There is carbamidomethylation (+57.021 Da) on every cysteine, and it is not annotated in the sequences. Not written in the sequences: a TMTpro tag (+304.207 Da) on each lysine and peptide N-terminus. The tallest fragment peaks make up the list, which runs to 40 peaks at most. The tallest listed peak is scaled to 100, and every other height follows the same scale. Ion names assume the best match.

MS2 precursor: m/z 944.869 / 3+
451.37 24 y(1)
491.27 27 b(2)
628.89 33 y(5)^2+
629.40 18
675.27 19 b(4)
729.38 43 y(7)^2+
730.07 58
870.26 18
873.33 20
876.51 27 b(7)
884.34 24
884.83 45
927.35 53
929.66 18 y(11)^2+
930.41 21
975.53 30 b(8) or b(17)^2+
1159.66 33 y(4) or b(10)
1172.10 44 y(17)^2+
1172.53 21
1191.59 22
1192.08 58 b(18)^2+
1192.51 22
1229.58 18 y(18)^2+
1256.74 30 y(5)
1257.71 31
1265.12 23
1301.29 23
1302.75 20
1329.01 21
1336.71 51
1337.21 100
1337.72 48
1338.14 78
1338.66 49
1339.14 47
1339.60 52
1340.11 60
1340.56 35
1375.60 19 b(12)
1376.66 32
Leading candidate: ADLASGGVALTDSNPEFKK
Conf.: high
Close rivals: nothing close
Calculated monoisotopic mass: 2831.5851 Da
Share of listed intensity explained: 30%
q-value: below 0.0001
Neutral mass: 2831.585 Da

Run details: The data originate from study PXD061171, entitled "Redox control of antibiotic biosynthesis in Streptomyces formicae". Source species: Streptomyces formicae. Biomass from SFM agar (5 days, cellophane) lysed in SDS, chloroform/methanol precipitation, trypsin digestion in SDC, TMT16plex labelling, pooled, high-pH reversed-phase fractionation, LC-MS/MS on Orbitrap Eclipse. Sample details: material: whole-cell biomass; medium: SFM agar; time: 5 days growth. Enzyme used for proteolysis: trypsin. Fragmentation was carried out by CID, with Orbitrap Eclipse as the instrument. Fragment m/z values are accurate only to about 0.5.